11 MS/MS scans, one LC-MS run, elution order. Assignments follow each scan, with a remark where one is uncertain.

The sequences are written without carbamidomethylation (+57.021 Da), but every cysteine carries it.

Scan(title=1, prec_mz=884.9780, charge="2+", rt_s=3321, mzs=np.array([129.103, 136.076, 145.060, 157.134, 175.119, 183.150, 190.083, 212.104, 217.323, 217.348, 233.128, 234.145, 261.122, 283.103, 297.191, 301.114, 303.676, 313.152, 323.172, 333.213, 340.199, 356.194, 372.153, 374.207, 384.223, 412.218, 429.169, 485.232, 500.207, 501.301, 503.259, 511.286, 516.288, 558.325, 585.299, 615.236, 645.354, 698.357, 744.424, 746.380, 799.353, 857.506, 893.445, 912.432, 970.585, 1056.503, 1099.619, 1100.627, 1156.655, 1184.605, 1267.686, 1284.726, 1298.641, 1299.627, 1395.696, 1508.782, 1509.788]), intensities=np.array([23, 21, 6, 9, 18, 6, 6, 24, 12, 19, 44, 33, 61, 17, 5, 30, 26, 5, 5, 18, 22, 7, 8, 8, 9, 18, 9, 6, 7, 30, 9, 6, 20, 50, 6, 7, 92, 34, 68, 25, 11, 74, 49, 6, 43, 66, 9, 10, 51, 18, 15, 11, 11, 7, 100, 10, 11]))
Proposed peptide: LAN[+0.9840]GQQGEIIVSGPAVSK (60%); alternatively LANGQ[+0.9840]QGEIIVSGPAVSK (35%)
Fragment annotation for the first candidate: {"y2": 234.15, "y3": 333.21, "y5": 501.30, "y6": 558.33, "y7": 645.35, "y8": 744.42, "y9": 857.51, "y10": 970.59, "y11": 1099.62, "y12": 1156.66, "y13": 1284.73, "b5": 485.23, "b8": 799.35, "b9": 912.43, "y1-H2O": 129.10, "y13-NH3": 1267.69, "a2": 157.13, "N[+0.9840]GQ internal": 301.11, "SGPA internal": 313.15, "AN[+0.9840]GQ internal": 372.15, "N[+0.9840]GQQ internal": 429.17, "y11 13C": 1100.63}

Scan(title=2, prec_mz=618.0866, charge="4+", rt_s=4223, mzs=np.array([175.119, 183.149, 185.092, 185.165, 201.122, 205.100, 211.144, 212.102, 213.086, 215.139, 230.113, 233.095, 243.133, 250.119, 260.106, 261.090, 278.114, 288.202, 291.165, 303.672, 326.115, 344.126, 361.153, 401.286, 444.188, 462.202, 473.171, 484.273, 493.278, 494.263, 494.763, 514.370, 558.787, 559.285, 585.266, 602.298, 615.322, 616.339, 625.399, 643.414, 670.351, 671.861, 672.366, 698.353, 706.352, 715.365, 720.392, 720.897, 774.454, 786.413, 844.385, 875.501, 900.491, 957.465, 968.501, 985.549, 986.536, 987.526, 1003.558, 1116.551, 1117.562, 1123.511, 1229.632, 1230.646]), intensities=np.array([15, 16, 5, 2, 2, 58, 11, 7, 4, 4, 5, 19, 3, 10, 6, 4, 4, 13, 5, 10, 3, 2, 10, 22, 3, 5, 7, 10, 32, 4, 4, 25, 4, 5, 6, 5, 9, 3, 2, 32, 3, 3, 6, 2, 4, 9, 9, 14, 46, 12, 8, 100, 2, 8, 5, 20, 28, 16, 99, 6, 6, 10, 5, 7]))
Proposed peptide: KVMENLAIEPIIEPIRGGTDGSK with an M+2 precursor (90%)
Fragment annotation: {"y3": 291.17, "y10": 987.53, "y10++": 494.26, "y11": 1116.55, "y11++": 558.79, "y12": 1229.63, "y12++": 615.32, "y13++": 671.86, "y14++": 720.39, "b5": 602.30, "b6": 715.37, "b7": 786.41, "b16+++": 616.34, "b2-NH3": 211.14, "b5-NH3": 585.27, "b6-NH3": 698.35, "y10++ 13C": 494.76, "y11++ 13C": 559.29, "y13++ 13C": 672.37, "y14++ 13C": 720.90, "y11 13C": 1117.56, "y12 13C": 1230.65}

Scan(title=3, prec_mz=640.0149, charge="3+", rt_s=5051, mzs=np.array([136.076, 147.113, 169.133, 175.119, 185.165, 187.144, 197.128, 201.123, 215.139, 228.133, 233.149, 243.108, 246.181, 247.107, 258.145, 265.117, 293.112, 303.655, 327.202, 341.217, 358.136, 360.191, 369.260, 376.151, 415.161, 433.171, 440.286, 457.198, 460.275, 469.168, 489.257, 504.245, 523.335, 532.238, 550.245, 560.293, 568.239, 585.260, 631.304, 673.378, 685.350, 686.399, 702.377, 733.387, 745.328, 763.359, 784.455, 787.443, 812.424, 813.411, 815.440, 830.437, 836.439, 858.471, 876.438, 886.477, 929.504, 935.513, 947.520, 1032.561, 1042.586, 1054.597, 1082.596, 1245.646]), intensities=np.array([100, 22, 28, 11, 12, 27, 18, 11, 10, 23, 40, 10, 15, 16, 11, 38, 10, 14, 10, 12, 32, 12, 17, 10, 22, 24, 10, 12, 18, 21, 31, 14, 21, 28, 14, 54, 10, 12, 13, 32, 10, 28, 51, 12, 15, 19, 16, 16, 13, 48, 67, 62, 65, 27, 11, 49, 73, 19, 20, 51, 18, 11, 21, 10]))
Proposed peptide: EYTGVVGGLLVQNQDVVK (99%)
Fragment annotation: {"y1": 147.11, "y2": 246.18, "y4": 460.28, "y6": 702.38, "y7": 830.44, "y8": 929.50, "y9": 1042.59, "b2": 293.11, "b5": 550.25, "b8": 763.36, "b9": 876.44, "y6-NH3": 685.35, "y7-H2O": 812.42, "y7-NH3": 813.41, "y17-NH3++": 886.48, "b3-H2O": 376.15, "b4-H2O": 433.17, "b5-H2O": 532.24, "b6-H2O": 631.30, "a2": 265.12, "VQ internal": 228.13, "QN internal": 243.11, "TGV internal": 258.15, "VGGL internal": 327.20, "LVQ internal": 341.22, "NQD internal": 358.14, "imm Y": 136.08}

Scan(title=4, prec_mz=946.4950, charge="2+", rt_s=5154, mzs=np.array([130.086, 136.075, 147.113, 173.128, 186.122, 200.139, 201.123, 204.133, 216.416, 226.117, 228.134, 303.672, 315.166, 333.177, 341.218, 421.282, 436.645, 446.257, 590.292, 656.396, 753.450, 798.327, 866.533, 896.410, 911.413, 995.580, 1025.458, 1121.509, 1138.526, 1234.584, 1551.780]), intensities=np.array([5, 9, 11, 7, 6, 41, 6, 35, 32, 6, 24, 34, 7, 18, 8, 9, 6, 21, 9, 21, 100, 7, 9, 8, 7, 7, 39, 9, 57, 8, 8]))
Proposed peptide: NLLDSDTHELPPLLEGK with an M+1 precursor (99%)
Fragment annotation: {"y1": 147.11, "y2": 204.13, "y3": 333.18, "y4": 446.26, "y6": 656.40, "y7": 753.45, "y8": 866.53, "y9": 995.58, "b2": 228.13, "b3": 341.22, "b8": 896.41, "b9": 1025.46, "b10": 1138.53, "y1-NH3": 130.09, "y2-H2O": 186.12, "y3-H2O": 315.17, "b10-NH3": 1121.51, "a2": 200.14, "LPPL internal": 421.28}

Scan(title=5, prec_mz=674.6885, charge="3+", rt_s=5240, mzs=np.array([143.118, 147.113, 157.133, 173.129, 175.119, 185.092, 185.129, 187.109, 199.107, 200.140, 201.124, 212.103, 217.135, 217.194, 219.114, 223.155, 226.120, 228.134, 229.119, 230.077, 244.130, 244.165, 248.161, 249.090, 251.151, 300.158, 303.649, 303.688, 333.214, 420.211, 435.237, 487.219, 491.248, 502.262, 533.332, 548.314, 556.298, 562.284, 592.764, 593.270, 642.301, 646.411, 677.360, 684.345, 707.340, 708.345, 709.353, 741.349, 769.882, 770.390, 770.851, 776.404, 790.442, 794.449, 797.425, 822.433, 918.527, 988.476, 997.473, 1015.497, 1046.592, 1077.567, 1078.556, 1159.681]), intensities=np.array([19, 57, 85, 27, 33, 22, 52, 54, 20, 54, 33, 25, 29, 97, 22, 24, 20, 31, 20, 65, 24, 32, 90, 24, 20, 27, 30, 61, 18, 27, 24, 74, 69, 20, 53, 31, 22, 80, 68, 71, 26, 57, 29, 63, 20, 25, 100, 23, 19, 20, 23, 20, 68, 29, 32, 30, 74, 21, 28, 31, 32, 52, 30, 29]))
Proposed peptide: AIDLEDKETLALFAAGDTK with an M+1 precursor (99%)
Fragment annotation: {"y1": 147.11, "y2": 248.16, "y4": 420.21, "y5": 491.25, "y6": 562.28, "y7": 709.35, "y8": 822.43, "b2": 185.13, "b3": 300.16, "b9": 1015.50, "a2": 157.13}

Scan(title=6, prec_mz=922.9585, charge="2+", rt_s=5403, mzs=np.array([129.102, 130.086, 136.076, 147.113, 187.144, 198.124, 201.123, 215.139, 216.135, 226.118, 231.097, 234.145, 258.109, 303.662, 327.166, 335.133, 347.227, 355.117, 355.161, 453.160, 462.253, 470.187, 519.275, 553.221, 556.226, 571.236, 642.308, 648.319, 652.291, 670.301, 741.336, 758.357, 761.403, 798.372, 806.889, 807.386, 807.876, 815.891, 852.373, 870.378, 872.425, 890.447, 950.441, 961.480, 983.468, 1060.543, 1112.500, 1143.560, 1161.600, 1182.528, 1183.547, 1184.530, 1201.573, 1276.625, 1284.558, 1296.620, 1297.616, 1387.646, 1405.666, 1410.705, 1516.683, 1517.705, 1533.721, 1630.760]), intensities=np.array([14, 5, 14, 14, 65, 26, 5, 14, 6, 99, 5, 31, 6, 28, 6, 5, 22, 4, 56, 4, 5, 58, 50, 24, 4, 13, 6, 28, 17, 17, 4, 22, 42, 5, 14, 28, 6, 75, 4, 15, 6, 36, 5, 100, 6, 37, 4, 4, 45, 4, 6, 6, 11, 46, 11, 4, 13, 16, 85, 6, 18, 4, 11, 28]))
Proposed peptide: TLPQEDTVAELEGDLSK (99%)
Fragment annotation: {"y1": 147.11, "y2": 234.15, "y3": 347.23, "y4": 462.25, "y5": 519.28, "y6": 648.32, "y7": 761.40, "y8": 890.45, "y9": 961.48, "y10": 1060.54, "y11": 1161.60, "y12": 1276.63, "y13": 1405.67, "y14": 1533.72, "y15": 1630.76, "y15++": 815.89, "y16++": 872.43, "b2": 215.14, "y1-H2O": 129.10, "y1-NH3": 130.09, "y2-H2O": 216.14, "y13-H2O": 1387.65, "y14-NH3": 1516.68, "y14-H2O++": 758.36, "y15-H2O++": 806.89, "y15-NH3++": 807.39, "a2": 187.14, "PQ-CO internal": 198.12, "TV internal": 201.12, "PQ internal": 226.12, "QE internal": 258.11, "PQE internal": 355.16, "PQED internal": 470.19, "PQEDT internal": 571.24, "PQEDTV internal": 670.30}

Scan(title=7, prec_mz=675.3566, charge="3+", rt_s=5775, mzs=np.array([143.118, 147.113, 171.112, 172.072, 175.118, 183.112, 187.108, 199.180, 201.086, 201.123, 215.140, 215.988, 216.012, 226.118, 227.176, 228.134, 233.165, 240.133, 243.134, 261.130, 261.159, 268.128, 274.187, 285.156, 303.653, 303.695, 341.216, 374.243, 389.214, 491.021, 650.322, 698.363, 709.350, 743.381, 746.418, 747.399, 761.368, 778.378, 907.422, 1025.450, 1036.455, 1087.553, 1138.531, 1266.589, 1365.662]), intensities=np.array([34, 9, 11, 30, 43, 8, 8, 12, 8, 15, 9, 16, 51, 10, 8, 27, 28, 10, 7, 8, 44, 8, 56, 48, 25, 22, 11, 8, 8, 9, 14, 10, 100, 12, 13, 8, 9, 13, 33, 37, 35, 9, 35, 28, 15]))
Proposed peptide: NGLFLIVQINSDPNWHR with an M+1 precursor (99%)
Fragment annotation: {"y1": 175.12, "y5": 709.35, "y8": 1025.45, "y9": 1138.53, "y10": 1266.59, "y11": 1365.66, "b2": 172.07, "b3": 285.16, "b3-NH3": 268.13, "IVQ internal": 341.22, "LFL internal": 374.24}

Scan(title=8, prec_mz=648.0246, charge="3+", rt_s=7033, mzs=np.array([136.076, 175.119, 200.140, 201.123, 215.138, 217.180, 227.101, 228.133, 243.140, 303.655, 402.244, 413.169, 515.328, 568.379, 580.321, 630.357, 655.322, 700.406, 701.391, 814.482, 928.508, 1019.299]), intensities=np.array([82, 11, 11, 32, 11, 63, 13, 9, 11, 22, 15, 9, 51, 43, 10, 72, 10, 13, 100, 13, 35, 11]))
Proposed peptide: LSTAVSNLDINIAN[+0.9840]ILNR (90%)
Fragment annotation: {"y1": 175.12, "y3": 402.24, "y4": 515.33, "y5": 630.36, "y6": 701.39, "y7": 814.48, "b2": 201.12, "NL-CO internal": 200.14, "NL internal": 228.13}

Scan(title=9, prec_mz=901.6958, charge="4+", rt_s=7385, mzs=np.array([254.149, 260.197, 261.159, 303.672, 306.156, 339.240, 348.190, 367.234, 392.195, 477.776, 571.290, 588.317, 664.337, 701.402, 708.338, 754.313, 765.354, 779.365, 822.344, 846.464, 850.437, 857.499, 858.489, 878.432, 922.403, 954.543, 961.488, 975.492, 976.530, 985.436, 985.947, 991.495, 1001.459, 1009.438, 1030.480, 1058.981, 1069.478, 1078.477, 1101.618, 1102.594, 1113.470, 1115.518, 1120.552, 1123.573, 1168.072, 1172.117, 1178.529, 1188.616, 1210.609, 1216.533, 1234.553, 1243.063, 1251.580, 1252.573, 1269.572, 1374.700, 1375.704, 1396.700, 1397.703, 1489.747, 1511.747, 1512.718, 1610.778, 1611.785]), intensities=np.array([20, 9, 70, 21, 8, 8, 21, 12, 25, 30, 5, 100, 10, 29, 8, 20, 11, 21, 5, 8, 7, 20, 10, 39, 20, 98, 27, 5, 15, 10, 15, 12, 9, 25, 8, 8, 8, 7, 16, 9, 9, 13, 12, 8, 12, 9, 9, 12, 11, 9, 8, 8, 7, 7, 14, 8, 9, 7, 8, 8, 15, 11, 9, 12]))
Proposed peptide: IFSPAPAHFGEDPNANTNIVDWSFPGVLPVMNK plus a sodium ion in place of a proton (+21.982 Da), site not determined (40%)
Fragment annotation: {"y3": 392.20, "y5": 588.32, "y6": 701.40, "y8": 857.50, "y9": 954.54, "y9++": 477.78, "y10": 1101.62, "y12": 1374.70, "y13": 1511.75, "y14": 1610.78, "y21++": 1168.07, "b2": 261.16, "b3": 348.19, "b12": 1269.57, "b21++": 1115.52, "y5-NH3": 571.29, "y17-NH3++": 961.49, "b12-H2O": 1251.58, "b23-H2O++": 1243.06, "PGV internal": 254.15, "PAH internal": 306.16, "PGVL internal": 367.23, "b12-H2O 13C": 1252.57, "y12 13C": 1375.70, "y14 13C": 1611.79}

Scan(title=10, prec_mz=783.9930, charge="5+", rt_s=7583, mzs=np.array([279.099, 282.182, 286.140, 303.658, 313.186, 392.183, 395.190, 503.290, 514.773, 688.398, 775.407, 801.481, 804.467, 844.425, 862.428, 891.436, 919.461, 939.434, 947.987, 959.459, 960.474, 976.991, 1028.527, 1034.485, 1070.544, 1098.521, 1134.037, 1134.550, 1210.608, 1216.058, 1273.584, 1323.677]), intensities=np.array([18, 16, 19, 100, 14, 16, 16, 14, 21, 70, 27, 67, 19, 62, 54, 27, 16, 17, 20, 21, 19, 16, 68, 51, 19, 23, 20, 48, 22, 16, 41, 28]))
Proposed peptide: SLAQYLDAPIAIIDYAQDDDSSREEGYIIGEVAGKK with an M+2 precursor (55%)
Fragment annotation: {"y7": 688.40, "y8": 801.48, "y17++": 919.46, "y18++": 976.99, "y19++": 1034.49, "y20++": 1098.52, "y21++": 1134.04, "b8": 862.43, "b8-H2O": 844.43, "API internal": 282.18, "GEV internal": 286.14, "LAQ internal": 313.19, "YLD internal": 392.18}

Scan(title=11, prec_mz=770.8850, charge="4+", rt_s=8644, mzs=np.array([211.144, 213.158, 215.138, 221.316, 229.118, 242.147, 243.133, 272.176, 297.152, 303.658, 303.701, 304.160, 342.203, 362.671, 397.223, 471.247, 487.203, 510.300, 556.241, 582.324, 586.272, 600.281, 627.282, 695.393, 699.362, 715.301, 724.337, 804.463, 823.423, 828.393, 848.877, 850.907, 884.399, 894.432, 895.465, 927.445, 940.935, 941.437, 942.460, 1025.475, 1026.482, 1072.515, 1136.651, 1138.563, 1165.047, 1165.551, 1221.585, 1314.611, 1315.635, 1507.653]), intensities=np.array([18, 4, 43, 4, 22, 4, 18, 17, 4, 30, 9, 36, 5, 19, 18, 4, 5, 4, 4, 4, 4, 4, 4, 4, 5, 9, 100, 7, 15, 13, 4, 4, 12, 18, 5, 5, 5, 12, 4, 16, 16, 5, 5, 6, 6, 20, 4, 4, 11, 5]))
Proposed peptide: unknown

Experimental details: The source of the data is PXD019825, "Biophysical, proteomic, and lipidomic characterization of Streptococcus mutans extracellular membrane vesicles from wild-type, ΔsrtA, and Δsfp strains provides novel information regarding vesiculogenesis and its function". The biological material was derived from Streptococcus mutans serotype C. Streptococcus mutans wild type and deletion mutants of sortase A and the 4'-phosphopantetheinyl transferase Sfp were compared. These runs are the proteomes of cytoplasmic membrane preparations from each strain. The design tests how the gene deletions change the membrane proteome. Sample details: material: cytoplasmic membrane; medium: Terleckyj defined medium; genotype: wild type. Digest: trypsin. Spectra from Q Exactive HF.